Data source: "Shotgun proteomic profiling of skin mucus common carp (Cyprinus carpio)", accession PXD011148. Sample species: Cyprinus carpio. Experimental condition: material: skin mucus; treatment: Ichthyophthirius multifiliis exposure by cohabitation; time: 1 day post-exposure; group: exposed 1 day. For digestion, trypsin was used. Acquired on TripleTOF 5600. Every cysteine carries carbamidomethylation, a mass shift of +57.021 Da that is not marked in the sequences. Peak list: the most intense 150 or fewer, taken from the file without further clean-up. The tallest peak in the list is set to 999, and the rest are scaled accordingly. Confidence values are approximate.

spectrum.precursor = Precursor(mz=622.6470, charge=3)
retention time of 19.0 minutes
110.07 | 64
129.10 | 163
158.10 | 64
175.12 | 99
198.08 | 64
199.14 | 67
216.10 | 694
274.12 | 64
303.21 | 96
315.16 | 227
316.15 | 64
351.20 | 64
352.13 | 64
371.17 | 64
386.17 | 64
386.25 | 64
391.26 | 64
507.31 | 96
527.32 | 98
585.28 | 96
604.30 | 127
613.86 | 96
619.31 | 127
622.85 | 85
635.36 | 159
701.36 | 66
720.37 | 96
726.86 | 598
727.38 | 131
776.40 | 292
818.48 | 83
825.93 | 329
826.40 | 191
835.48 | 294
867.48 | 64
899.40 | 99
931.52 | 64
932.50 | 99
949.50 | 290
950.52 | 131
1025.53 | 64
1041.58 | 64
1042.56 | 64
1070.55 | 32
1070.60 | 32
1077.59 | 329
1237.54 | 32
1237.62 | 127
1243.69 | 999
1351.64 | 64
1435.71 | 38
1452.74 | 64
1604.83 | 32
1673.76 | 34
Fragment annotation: 175.12 [y1 +R]; 507.31 [y4 +GFK]; 635.36 [y5 +Q]; 835.48 [y7 +TV]; 1077.59 [y9 +QN]; 1237.62 [y10 +C]; 619.31 [y10(2+)]; 726.86 [y12(2+) +TN]; 776.40 [y13(2+) +V]; 825.93 [y14(2+) +V]; 216.10 [b2 +SQ]; 315.16 [b3 +V]; 158.10 [y1-NH3]; 931.52 [y8-H2O]; 932.50 [y8-NH3]; 899.40 [b8-H2O]
Call: SQVVTNCQNTVQGFKR
Confidence: very high
PTMs: only the fixed ones | Molecular formula: C77H128N26O26S | Monoisotopic mass: 1864.9214 Da | Precursor mass error: -1.2 ppm | Backbone bonds with an ion: 9 of 15 | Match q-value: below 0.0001